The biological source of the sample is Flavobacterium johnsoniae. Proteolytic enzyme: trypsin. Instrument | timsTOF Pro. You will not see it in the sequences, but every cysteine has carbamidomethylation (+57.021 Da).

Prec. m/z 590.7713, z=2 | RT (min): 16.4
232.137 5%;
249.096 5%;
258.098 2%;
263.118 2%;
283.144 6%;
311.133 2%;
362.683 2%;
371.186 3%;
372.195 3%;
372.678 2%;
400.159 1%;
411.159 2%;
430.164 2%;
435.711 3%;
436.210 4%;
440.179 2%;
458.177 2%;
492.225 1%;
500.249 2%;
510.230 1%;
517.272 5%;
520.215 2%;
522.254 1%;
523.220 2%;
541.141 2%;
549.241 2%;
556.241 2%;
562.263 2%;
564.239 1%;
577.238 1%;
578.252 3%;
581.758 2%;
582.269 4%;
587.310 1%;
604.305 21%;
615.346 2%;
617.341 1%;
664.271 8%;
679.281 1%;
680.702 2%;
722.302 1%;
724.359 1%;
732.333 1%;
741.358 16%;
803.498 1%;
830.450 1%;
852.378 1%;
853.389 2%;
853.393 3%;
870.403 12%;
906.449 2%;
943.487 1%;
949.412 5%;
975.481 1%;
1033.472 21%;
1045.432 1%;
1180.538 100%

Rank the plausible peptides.
FYEHSGIDGR
Confidence: secure, 99%
Other possibilities: none

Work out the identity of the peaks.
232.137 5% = y2;
249.096 5% = none;
258.098 2% = none;
263.118 2% = none;
283.144 6% = a2;
311.133 2% = none;
362.683 2% = none;
371.186 3% = y7^2;
372.195 3% = none;
372.678 2% = none;
400.159 1% = none;
411.159 2% = internal EHSG;
430.164 2% = none;
435.711 3% = y8^2;
436.210 4% = none;
440.179 2% = b3;
458.177 2% = none;
492.225 1% = none;
500.249 2% = y5-NH3;
510.230 1% = none;
517.272 5% = y5;
520.215 2% = none;
522.254 1% = none;
523.220 2% = none;
541.141 2% = none;
549.241 2% = a4;
556.241 2% = none;
562.263 2% = none;
564.239 1% = none;
577.238 1% = b4;
578.252 3% = none;
581.758 2% = p-H2O^2;
582.269 4% = p-NH3^2;
587.310 1% = none;
604.305 21% = y6;
615.346 2% = none;
617.341 1% = none;
664.271 8% = b5;
679.281 1% = none;
680.702 2% = none;
722.302 1% = none;
724.359 1% = none;
732.333 1% = none;
741.358 16% = y7;
803.498 1% = none;
830.450 1% = none;
852.378 1% = none;
853.389 2% = y8-NH3;
853.393 3% = none;
870.403 12% = y8;
906.449 2% = none;
943.487 1% = none;
949.412 5% = b8;
975.481 1% = none;
1033.472 21% = y9;
1045.432 1% = none;
1180.538 100% = p

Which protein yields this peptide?
Penicillin-binding protein 1A (mrcA, Q8KRN9), residues 105 to 114; number of other genes with the same peptide: 1.

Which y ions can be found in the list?
y2, y5, y6, y7, y8 and y9.

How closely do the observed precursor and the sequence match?
Theory gives m/z 590.7727; the error is then -2.4 ppm.

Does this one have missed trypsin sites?
Zero.